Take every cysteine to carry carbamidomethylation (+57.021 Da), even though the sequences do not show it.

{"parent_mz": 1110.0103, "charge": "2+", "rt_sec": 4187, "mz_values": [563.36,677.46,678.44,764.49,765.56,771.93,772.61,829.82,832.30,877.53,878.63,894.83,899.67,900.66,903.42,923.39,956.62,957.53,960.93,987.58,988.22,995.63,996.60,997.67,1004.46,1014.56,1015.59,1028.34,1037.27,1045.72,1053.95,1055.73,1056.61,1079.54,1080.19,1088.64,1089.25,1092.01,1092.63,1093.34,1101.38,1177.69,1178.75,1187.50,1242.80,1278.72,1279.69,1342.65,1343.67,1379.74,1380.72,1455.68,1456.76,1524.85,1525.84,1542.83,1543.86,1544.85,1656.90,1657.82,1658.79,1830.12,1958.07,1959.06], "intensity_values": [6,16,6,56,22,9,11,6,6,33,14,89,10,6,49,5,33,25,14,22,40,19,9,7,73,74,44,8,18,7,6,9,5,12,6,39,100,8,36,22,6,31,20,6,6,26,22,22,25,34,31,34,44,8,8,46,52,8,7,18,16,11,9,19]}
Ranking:
1. IVSDFDYTTYHISNTAEDK (confidence 0.99)
PTMs: none; Formula: C98H143N23O36; Calculated monoisotopic mass: 2218.0066 Da; Precursor error: -0.3 ppm; Share of listed intensity explained: 47%; Backbone bonds with an ion: 11 of 18; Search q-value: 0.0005; Measured neutral mass: 2218.006 Da; Residues the ladder does not order: I1-F5, S13-N14, T15-E17
Peak labels: y_9 1014.56, y_7 764.49, y_13 isotope 1543.86, y_13 1542.83, y_9 isotope 1015.59, b_12 1455.68, y_12 1379.74, y_8 877.53, y_10 1177.69, y_12 isotope 1380.72, y_11 1278.72, y_7 isotope 765.56, y_11 isotope 1279.69, b_11 1342.65, y_10 isotope 1178.75, y_14 1657.82, b_18(2+) 1037.27, y_6 or b_6 677.46, y_14 isotope 1658.79, y_8 isotope 878.63, y_13(2+) or b_13(2+) 771.93, b_17 1958.07, y_13-17 1525.84, b_13-18 or y_13-18 1524.85, b_14 1656.90, y_14(2+) 829.82, y_5 563.36, b_10-18 1187.50, b_8-18 923.39

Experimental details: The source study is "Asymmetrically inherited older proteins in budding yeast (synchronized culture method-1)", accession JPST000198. The sample originates from Saccharomyces cerevisiae. Conditions of this sample: material: mother cells; treatment: alpha-factor synchronization; time: one cell cycle after G1 release; fraction: fraction 3. The sample was digested using trypsin. Spectrometer: LTQ Orbitrap. The fragment scans are low resolution (about ±0.5 m/z).